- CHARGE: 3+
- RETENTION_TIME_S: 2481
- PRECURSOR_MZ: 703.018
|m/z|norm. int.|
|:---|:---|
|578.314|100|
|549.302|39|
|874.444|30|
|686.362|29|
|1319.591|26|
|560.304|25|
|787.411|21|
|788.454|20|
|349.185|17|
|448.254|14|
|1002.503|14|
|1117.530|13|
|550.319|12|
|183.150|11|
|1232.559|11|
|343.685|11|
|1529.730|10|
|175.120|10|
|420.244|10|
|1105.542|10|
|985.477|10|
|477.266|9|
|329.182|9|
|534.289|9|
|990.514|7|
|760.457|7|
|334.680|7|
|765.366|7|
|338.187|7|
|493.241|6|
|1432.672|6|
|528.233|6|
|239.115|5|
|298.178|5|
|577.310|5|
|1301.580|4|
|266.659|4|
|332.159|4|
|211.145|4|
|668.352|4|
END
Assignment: (+304.21)-DGTPLSDDQSTHTVSSR (prob. 99%)
Mods: a TMTpro tag on the N-terminus; Calculated monoisotopic mass: 2106.0150 Da; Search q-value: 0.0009; Protein match: Inactive tyrosine-protein kinase 7 (Ptk7, Q8BKG3); Species: Mus musculus; Measured neutral mass: 2106.032 Da
Peak annotations:
| m/z | ion |
|---|---|
| 175.120 | y1 |
| 183.150 | internal PL-CO |
| 211.145 | internal PL |
| 239.115 | internal TH |
| 298.178 | internal PLS |
| 332.159 | y3-NH3 |
| 334.680 | y6-H2O++ |
| 338.187 | internal HTV |
| 343.685 | y6++ |
| 349.185 | y3 |
| 420.244 | b1 |
| 448.254 | y4 |
| 477.266 | b2 |
| 493.241 | y9-NH3++ |
| 528.233 | internal PLSDD |
| 549.302 | y5 |
| 550.319 | a3 |
| 560.304 | b3-H2O |
| 578.314 | b3 |
| 668.352 | y6-H2O |
| 686.362 | y6 |
| 760.457 | a5 |
| 765.366 | y14++ |
| 787.411 | y7 |
| 788.454 | b5 |
| 874.444 | y8 |
| 985.477 | y9-NH3 |
| 990.514 | b7 |
| 1002.503 | y9 |
| 1105.542 | b8 |
| 1117.530 | y10 |
| 1232.559 | y11 |
| 1301.580 | y12-H2O |
| 1319.591 | y12 |
| 1432.672 | y13 |
| 1529.730 | y14 |

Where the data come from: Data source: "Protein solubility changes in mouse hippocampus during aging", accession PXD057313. The sample is from Mus musculus. Recorded for this sample: run type: fraction series; material: hippocampus; fraction: 14. Proteins were cut into peptides with trypsin. Setup: Orbitrap Exploris 480, HCD.